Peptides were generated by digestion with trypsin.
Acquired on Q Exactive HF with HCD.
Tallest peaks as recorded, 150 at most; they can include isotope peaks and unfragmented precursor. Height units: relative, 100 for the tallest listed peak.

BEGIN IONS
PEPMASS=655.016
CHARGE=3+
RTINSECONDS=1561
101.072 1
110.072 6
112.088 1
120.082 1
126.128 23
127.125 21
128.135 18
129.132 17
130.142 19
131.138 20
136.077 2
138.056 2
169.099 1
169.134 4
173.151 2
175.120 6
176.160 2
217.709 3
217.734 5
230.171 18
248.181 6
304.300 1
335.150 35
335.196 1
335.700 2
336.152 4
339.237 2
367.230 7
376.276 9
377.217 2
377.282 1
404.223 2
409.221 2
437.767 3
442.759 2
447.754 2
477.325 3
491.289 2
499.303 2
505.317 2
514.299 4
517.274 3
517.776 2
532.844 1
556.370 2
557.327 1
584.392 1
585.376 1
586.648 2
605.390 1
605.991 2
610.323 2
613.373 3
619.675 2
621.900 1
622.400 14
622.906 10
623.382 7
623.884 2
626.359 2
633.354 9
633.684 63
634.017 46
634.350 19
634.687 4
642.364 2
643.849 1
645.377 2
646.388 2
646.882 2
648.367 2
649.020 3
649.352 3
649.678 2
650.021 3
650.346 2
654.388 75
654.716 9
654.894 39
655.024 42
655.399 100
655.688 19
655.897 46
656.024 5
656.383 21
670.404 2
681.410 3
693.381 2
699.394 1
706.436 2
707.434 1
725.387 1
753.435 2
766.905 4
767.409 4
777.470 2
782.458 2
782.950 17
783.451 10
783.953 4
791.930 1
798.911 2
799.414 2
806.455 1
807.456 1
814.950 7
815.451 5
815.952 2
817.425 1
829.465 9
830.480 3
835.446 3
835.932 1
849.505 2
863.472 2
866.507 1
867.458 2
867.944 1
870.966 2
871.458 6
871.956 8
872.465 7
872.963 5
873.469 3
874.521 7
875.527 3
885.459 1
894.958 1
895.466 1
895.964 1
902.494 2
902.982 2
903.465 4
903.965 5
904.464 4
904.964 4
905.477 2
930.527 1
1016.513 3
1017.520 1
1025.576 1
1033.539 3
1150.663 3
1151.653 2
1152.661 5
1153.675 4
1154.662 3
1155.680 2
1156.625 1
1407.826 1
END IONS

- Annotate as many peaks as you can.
  y1 = 175.120, y2 = 335.150, y4 = 807.456, y4^2+ = 404.223, y6 = 1033.539, y6^2+ = 517.274, y10^2+ = 725.387, y11^2+ = 798.911, b1 = 367.230, b2 = 514.299, b3 = 613.373, b4 = 670.404, b4^2+ = 335.700, b5 = 817.425, b5^2+ = 409.221, b6 = 930.527, b8 = 1156.625, b10^2+ = 814.950, b11^2+ = 894.958, y6-NH3 = 1016.513, y10-CH4SO^2+ = 693.381, b5-H2O = 799.414, b10-NH3^2+ = 806.455, a1 = 339.237, a3 = 585.376, prec-CH4SO^3+ = 633.684, prec-H2O^3+ = 649.020, prec^3+ = 655.024, PEK(+229.16)D internal = 699.394, imm. H = 110.072, imm. R-NH3 = 112.088, imm. F = 120.082, whole tag = 230.171, tag reporter = 126.128, tag reporter = 127.125, tag reporter = 128.135, tag reporter = 129.132, tag reporter = 130.142, tag reporter = 131.138, y2 iso1 = 336.152, y6^2+ iso1 = 517.776, prec-CH4SO^3+ iso1 = 634.017, prec-CH4SO^3+ iso2 = 634.350, prec-CH4SO^3+ iso3 = 634.687, prec-H2O^3+ iso1 = 649.352, b10^2+ iso1 = 815.451, b10^2+ iso2 = 815.952, b11^2+ iso1 = 895.466, b11^2+ iso2 = 895.964, y6-NH3 iso1 = 1017.520

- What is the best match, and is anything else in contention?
  (+229.16)-HFVGM(+15.99)LPEK(+229.16)DC(+57.02)R (99%)

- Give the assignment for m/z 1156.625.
  m/z 1156.625 corresponds to b8, i.e. the first 8 residues (HFVGMLPE), charge 1+.

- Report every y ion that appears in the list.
  y1, y2, y4, y6, y10 and y11.